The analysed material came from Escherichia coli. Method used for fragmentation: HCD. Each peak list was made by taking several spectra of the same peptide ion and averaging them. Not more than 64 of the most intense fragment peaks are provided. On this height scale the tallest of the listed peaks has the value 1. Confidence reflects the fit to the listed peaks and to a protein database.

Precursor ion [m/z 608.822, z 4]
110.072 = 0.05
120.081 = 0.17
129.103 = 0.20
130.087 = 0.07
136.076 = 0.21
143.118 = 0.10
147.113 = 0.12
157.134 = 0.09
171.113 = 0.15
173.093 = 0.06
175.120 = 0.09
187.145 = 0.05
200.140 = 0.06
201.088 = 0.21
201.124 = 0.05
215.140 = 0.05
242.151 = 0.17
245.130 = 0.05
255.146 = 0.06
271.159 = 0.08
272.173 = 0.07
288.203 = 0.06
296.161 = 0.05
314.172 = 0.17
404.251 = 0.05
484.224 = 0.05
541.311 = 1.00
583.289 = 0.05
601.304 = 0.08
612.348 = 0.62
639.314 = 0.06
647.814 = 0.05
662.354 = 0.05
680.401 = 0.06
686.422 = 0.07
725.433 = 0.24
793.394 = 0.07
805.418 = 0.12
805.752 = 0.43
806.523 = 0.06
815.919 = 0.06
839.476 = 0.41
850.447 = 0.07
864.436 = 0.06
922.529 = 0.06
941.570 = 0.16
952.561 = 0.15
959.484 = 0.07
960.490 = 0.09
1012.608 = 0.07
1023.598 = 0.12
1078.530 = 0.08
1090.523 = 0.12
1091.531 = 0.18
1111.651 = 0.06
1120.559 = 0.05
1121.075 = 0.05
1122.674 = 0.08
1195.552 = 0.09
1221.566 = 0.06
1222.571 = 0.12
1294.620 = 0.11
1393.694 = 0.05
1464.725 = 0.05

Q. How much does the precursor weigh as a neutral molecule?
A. It is 2431.259 Da, since (m/z − 1.00728) × 4 gives that value.

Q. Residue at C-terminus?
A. Arginine (R).

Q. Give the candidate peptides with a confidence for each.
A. EALMGVM(+15.99)GDKYVVALNLAPATPR [0.98]

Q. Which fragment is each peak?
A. 136.076 (Imm-Y), 143.118 (internal-VA-CO), 171.113 (internal-VA), 173.093 (a2), 175.120 (y1), 201.088 (b2), 245.130 (internal-LM), 255.146 (y2-NH3), 271.159 (y5^2), 272.173 (y2), 296.161 (b3-H2O), 314.172 (b3), 484.224 (b5-H2O), 541.311 (y5), 583.289 (b6-H2O), 601.304 (b6), 612.348 (y6), 725.433 (y7), 839.476 (y8), 952.561 (y9), 1023.598 (y10), 1121.075 (b22-NH3^2), 1122.674 (y11)

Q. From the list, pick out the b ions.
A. b2, b3 and b6.

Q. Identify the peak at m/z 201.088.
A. For m/z 201.088, the assignment is b2: the first 2 residues (EA), charge 1+.

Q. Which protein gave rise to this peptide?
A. Protein translocase subunit SecD (secD, P0AG90), residues 89 to 111.

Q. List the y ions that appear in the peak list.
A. y1, y2, y5, y6, y7, y8, y9, y10 and y11.